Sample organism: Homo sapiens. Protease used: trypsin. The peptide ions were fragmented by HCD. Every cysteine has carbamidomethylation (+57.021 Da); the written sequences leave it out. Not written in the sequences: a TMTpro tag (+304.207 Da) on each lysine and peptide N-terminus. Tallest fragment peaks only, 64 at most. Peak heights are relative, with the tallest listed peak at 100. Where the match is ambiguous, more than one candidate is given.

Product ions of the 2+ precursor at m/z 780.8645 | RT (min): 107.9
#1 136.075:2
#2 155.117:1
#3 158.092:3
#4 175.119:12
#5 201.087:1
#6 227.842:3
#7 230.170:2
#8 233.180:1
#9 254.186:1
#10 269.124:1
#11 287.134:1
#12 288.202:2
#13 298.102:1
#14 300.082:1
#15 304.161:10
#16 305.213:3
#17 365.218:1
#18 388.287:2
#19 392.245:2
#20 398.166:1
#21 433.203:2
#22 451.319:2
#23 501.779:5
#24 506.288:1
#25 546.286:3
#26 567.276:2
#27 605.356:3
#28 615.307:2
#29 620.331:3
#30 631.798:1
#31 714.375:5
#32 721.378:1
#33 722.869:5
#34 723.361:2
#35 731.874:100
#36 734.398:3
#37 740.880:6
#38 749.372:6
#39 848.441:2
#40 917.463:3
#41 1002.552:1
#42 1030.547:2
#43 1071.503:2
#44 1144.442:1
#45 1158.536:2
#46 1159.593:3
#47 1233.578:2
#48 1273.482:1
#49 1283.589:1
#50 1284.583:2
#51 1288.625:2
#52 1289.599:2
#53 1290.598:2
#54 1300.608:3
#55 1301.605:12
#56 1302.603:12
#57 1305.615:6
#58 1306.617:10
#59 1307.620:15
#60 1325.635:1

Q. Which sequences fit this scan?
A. SGGNEVS(ph)IEER
P(correct): 99%

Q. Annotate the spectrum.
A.
158.092  y(1)-NH3
175.119  y(1)
287.134  y(2)-NH3
304.161  y(2)
305.213  cleaved tag
392.245  b(1)
398.166  y(6)-NH3^2
433.203  y(3)
506.288  b(3)
546.286  y(4)
615.307  y(5)-H3PO4
620.331  b(4)
714.375  y(6)-H3PO4
721.378  a(5)
731.874  p-H3PO4^2
749.372  b(5)
848.441  b(6)
917.463  b(7)-H3PO4
1030.547  b(8)-H3PO4
1071.503  y(10)-H3PO4
1159.593  b(9)-H3PO4
1288.625  b(10)-H3PO4

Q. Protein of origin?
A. WD repeat-containing protein 43 (WDR43, Q15061), residues 431 to 441.

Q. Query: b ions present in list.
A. b1, b3, b4, b5 and b6.

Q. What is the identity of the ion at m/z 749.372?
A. The signal at m/z 749.372 is annotated b(5): the first 5 residues (SGGNE), charge 1+.

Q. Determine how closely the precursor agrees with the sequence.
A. Calculated m/z: 780.8649; error: -0.6 ppm.